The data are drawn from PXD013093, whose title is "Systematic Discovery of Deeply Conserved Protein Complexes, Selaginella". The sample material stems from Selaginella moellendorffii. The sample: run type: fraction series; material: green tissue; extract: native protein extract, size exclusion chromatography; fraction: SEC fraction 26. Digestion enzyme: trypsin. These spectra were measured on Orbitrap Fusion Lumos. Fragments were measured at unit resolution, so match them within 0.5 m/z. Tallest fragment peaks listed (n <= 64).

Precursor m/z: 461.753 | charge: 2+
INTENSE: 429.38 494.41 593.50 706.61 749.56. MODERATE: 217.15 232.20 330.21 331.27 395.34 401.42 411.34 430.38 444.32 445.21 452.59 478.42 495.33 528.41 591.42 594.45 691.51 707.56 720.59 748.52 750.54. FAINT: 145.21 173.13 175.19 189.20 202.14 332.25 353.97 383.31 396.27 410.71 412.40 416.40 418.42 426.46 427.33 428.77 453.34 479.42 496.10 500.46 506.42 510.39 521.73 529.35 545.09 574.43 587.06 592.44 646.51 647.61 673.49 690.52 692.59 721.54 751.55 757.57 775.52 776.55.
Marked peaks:
- y1+, 175.19
- y2+, 232.20
- y3+, 395.34
- y4+, 494.41
- y5+, 593.50
- y6+, 706.61
- b2+, 217.15
- b3+, 330.21
- b4+, 429.38
- b5+, 528.41
- b6+, 691.51
- b7+, 748.52
- b5-H2O+, 510.39
- b6-H2O+, 673.49
- a2+, 189.20
- a5+, 500.46
- b4-H2O+ or y7++, 411.34
- parent-H2O++, 452.59
- y3+ isotope, 396.27
- b4+ isotope, 430.38
- y4+ isotope, 495.33
- b5+ isotope, 529.35
- y5+ isotope, 594.45
- b6+ isotope, 692.59
- y6+ isotope, 707.56
Best match: TDLVVYGR
Reliability: firm, 99%
Monoisotopic mass: 921.4920 Da
Bond coverage: 6 of 7
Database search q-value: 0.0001
Neutral mass: 921.491 Da
Order taken from the database: T1-D2